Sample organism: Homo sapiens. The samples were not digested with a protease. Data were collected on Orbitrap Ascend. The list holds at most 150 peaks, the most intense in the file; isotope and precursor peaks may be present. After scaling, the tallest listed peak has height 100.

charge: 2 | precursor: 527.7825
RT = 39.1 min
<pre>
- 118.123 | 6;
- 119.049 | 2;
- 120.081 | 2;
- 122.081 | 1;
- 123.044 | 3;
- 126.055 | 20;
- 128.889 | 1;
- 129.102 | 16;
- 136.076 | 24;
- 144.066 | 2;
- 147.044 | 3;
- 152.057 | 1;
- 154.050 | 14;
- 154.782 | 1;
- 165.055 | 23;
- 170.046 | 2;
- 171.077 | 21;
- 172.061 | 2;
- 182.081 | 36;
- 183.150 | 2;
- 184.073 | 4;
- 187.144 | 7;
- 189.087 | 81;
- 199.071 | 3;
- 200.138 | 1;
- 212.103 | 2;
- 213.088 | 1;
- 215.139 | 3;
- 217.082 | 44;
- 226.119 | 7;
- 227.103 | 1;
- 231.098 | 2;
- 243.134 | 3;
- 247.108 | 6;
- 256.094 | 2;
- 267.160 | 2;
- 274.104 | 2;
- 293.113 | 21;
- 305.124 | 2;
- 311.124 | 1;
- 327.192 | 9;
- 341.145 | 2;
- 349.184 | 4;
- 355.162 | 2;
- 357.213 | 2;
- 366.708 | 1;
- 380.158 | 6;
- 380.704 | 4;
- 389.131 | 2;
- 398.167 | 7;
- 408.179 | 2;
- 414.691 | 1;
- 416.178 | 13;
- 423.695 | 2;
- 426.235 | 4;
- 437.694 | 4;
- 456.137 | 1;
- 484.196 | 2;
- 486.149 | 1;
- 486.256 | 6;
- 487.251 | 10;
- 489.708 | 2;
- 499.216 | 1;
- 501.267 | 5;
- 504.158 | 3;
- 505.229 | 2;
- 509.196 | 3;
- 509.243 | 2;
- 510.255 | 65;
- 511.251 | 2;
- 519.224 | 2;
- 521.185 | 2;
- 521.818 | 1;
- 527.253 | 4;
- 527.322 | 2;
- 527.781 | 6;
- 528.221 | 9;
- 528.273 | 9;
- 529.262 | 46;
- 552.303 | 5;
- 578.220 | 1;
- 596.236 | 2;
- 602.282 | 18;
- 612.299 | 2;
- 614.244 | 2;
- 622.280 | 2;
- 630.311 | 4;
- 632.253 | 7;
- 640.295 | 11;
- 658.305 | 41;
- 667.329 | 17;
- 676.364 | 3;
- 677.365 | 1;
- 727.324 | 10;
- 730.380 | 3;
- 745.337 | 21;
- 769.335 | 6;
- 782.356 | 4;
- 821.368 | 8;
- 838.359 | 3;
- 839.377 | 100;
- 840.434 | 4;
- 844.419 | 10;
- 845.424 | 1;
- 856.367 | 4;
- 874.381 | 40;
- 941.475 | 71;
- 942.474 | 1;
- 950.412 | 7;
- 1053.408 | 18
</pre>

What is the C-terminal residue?
Y, tyrosine.

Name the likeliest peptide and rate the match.
IPNKPPPEY
Estimated confidence: 99%

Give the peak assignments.
136.08,Imm-Y
182.08,y1
183.15,a2
267.16,b5-NH3++
293.11,y2-H2O
311.12,y2
408.18,y3
505.23,y4
527.78,precursor++
602.28,y5
730.38,y6
844.42,y7
845.42,y7 isotope
941.48,y8
942.47,y8 isotope
Probably co-isolated: SEGDDKIEY, 2+, precursor 528.23. Ions: b2 217.08, b3 274.10, b4 389.13, b5 504.16, y4 552.30, b6 632.25, y5 667.33, b7 745.34, y6 782.36, y7 839.38, b8 874.38